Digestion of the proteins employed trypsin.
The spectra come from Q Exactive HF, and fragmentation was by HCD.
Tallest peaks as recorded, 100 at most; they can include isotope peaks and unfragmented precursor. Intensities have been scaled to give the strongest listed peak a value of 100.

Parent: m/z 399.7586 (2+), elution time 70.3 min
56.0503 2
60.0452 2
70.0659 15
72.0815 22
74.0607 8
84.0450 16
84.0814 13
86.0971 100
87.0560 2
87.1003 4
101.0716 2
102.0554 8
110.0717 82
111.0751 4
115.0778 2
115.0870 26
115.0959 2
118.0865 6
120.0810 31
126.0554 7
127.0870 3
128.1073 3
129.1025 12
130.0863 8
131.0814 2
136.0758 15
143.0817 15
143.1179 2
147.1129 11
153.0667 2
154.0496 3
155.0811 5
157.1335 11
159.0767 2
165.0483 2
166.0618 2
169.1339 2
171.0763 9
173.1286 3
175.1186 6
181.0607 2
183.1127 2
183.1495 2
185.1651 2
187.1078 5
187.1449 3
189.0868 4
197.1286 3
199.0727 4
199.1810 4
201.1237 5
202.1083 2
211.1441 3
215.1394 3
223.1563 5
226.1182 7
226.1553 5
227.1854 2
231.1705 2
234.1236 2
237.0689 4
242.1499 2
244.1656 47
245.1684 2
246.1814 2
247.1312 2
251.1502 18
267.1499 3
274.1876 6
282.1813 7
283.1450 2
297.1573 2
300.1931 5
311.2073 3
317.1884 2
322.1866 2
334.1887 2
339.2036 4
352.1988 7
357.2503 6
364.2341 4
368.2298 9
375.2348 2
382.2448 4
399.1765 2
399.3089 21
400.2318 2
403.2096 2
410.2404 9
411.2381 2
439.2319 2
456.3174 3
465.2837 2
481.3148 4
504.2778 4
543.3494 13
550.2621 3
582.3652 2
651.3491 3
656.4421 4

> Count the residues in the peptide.
It contains 8 residues.

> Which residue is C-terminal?
K, lysine.

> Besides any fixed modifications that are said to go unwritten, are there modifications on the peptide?
No, none to report.

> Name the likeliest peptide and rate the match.
AAISVLPK
Probability: 0.99
Also possible: none close

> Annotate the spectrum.
60.0452 [imm. S] | 70.0659 [imm. P] | 72.0815 [imm. V] | 84.0814 [imm. K-17] | 86.0971 [imm. L/I] | 87.1003 [imm. L/I isotope] | 115.0870 [a2] | 129.1025 [y1-18] | 130.0863 [y1-17] | 143.0817 [b2] | 147.1129 [y1] | 226.1553 [y2-18] | 244.1656 [y2] | 245.1684 [y2 isotope] | 282.1813 [int. ISV-18] | 300.1931 [int. ISV] | 357.2503 [y3] | 456.3174 [y4] | 543.3494 [y5]

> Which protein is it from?
Arf-GAP domain-containing protein (git-1, Q19467, Caenorhabditis elegans), residues 266 to 273.

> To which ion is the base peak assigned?
The ion imm. L/I accounts for m/z 86.0971: the immonium ion of leucine or isoleucine.

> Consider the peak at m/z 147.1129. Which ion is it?
The identity of the m/z 147.1129 peak is y1: the last residue (K), charge 1+.